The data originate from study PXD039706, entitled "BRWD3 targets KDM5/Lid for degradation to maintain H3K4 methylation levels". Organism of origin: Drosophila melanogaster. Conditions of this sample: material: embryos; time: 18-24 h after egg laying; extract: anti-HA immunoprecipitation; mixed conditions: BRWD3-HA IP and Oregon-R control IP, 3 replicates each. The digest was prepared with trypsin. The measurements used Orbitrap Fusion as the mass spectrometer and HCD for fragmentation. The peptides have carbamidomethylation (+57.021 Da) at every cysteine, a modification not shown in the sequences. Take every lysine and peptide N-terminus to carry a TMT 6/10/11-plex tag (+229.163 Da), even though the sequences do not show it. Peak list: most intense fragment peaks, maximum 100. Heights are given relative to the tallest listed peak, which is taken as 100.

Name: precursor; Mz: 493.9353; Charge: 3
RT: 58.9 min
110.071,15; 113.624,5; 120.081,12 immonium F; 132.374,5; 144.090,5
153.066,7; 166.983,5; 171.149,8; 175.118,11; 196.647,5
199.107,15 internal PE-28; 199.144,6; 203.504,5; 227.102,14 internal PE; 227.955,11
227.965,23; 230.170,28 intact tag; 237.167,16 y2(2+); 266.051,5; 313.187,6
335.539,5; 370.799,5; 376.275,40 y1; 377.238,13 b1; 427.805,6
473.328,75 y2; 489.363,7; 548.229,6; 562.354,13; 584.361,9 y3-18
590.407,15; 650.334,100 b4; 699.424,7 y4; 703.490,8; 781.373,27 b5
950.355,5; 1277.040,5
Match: FTGDMPEPK - almost certain
Precursor error: -0.3 ppm
Share of listed intensity explained: 64%
Bonds covered: 5 of 8
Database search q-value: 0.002
From protein: Myosin-VIIa (ck, Q9V3Z6)
Residues: 1039-1047
Protein's organism: Drosophila melanogaster
Neutral mass: 1478.784 Da
Residues the ladder does not order: T2-D4, P6-E7